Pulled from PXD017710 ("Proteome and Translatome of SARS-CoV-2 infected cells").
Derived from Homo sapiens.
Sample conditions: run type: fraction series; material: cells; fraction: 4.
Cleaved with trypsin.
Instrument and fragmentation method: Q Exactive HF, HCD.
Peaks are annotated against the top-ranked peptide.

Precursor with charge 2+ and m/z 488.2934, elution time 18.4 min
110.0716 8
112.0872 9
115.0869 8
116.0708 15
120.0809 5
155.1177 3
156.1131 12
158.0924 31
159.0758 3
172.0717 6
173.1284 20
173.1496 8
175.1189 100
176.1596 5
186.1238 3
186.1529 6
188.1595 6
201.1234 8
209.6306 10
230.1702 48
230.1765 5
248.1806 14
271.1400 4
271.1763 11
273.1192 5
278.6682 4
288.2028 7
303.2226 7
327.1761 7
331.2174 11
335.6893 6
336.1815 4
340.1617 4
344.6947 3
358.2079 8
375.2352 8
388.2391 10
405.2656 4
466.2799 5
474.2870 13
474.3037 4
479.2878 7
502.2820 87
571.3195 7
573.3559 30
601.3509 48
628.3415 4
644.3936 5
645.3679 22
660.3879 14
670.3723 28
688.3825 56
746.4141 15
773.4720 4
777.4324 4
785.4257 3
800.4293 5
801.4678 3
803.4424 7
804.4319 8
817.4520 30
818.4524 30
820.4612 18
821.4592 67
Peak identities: 112.09: imm(R-NH3), 158.09: y1-NH3, 172.07: internal GN, 173.13: internal SI-CO, 175.12: y1, 201.12: internal SI, 230.17: tag ion, 271.14: internal GNV, 271.18: y2-NH3, 288.20: y2, 303.22: a1, 331.22: b1, 358.21: y3-NH3, 375.24: y3, 388.24: b2, 474.29: a3, 474.30: y4, 479.29: prec-H2O(2+), 502.28: b3, 571.32: y5-NH3, 573.36: a4, 601.35: b4, 628.34: y6-NH3, 645.37: y6, 660.39: a5, 670.37: b5-H2O, 688.38: b5, 773.47: a6, 801.47: b6
Peptide call: [TMT6plex]-TGNVSIR, 0.99
Molecular formula: C38[13C]4H75N12[15N]O13 | Precursor error: +1.1 ppm | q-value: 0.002 | Protein match: Small ribosomal subunit protein uS17 (RPS11, P62280) | Position in protein: 63-69